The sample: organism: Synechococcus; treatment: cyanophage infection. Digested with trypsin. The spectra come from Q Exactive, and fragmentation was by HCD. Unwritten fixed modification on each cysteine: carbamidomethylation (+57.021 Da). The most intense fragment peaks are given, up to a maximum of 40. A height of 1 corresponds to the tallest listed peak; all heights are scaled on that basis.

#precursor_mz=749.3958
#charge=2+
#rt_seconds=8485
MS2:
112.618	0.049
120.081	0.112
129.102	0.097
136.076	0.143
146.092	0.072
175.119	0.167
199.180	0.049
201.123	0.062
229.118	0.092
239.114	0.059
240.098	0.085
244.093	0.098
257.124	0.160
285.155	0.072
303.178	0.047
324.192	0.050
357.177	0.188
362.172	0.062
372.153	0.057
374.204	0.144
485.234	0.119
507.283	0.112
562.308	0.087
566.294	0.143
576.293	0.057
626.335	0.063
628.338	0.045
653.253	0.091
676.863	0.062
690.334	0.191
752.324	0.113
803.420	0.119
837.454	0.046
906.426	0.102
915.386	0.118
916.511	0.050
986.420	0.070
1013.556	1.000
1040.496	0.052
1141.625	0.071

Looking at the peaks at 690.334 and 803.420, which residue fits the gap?
The two peaks differ by 113.086; this matches leucine or isoleucine (L/I), residue mass 113.084.

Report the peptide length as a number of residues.
Peptide length = 12 residues.

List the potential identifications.
LDQQPLLNCLQR
Certainty: 99%

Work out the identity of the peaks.
175.119: y1
201.123: a2
229.118: b2
244.093: internal DQ
257.124: internal QQ
303.178: y2
357.177: b3
372.153: internal DQQ
485.234: b4
507.283: y8²⁺
576.293: y4
690.334: y5
803.420: y6
916.511: y7
1013.556: y8
1141.625: y9

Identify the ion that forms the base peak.
m/z 1013.556 is due to y8, that is, the last 8 residues (PLLNCLQR), charge 1+.

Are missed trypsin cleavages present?
Zero.

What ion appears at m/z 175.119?
At m/z 175.119: y1, corresponding to the last residue (R), charge 1+.

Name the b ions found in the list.
b2, b3 and b4.